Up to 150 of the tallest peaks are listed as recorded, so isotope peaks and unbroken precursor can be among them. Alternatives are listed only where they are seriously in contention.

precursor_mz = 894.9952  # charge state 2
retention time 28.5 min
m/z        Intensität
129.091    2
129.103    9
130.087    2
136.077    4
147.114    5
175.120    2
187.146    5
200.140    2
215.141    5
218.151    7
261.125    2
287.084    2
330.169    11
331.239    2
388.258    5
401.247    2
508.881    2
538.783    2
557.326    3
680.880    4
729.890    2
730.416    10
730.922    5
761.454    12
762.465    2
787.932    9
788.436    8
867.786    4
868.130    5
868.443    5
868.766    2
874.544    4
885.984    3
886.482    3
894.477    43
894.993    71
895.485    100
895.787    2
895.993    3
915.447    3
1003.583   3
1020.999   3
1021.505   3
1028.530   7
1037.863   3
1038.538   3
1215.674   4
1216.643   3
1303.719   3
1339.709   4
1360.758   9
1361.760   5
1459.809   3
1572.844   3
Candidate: TLDVGGDKELPYLGLAK (confidence 99%)
Mods: none | Molecular formula: C81H133N19O26 | Theoretical neutral mass: 1787.9669 Da | Matched intensity: 52% | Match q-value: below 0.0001 | Precursor neutral mass: 1787.976 Da
Peak labels: 129.10: y(1)-H2O+, 130.09: y(1)-NH3+, 136.08: immonium Y, 147.11: y(1)+, 187.15: a(2)+, 200.14: y(2)-H2O+, 215.14: b(2)+, 218.15: y(2)+, 261.13: internal-PY, 330.17: b(3)+, 331.24: y(3)+, 388.26: y(4)+, 680.88: y(13)++, 729.89: b(14)++, 730.42: y(14)++, 730.92: y(14)++ iso1, 761.45: y(7)+, 787.93: y(15)++, 788.44: y(15)++ iso1, 874.54: y(8)+, 885.98: parent-H2O++, 886.48: parent-H2O++ iso1, 894.99: parent++, 915.45: b(9)+, 1003.58: y(9)+, 1028.53: b(10)+, 1303.72: y(12)+, 1360.76: y(13)+, 1361.76: y(13)+ iso1, 1459.81: y(14)+

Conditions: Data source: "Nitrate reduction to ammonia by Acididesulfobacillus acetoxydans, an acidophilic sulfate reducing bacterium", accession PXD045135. The specimen is from Acididesulfobacillus acetoxydans. The sample: strain: DSM 29876; material: cells; medium: anoxic basal medium with glycerol and yeast extract; time: mid-exponential phase; treatment: sulfate as electron acceptor (20 mM sulfate). Digest: trypsin. Spectra from Orbitrap Exploris 480, fragmentation method HCD.